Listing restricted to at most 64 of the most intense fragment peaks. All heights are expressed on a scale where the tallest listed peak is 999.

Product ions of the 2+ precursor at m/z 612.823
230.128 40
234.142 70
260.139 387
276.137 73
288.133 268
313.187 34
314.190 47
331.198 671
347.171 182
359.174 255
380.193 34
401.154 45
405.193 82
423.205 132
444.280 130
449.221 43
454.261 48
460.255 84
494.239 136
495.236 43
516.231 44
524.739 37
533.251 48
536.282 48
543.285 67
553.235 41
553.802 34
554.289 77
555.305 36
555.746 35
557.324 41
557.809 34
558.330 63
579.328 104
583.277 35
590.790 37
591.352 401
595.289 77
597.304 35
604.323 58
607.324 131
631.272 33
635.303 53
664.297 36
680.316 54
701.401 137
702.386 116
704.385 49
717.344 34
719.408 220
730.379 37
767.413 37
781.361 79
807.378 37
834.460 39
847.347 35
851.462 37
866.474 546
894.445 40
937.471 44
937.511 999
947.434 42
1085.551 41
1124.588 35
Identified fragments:
234.142 → y2
331.198 → y3
444.280 → y4
591.352 → y5
719.408 → y6
866.474 → y7
937.511 → y8
288.133 → b2
359.174 → b3
781.361 → b6
894.445 → b7
313.187 → y3-H2O
701.401 → y6-H2O
702.386 → y6-NH3
460.255 → y8-H2O^2+
260.139 → a2
347.171 → internal-AFQ
405.193 → internal-WAF
494.239 → internal-AFQF
533.251 → internal-WAFQ
536.282 → internal-FQFL
Potential peptides:
1. TWAFQFLPSK (prob. 0.99)
Molecular formula: C61H85N13O14
Calculated mass: 1223.6339 Da
Explained intensity: 70%
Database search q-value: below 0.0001
Precursor neutral mass: 1223.631 Da

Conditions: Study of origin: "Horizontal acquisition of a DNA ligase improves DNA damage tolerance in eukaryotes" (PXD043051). Sample species: Adineta vaga. Recorded for this sample: material: whole animal soluble protein extract. Protein digestion was performed with trypsin. Spectra were acquired on timsTOF Pro.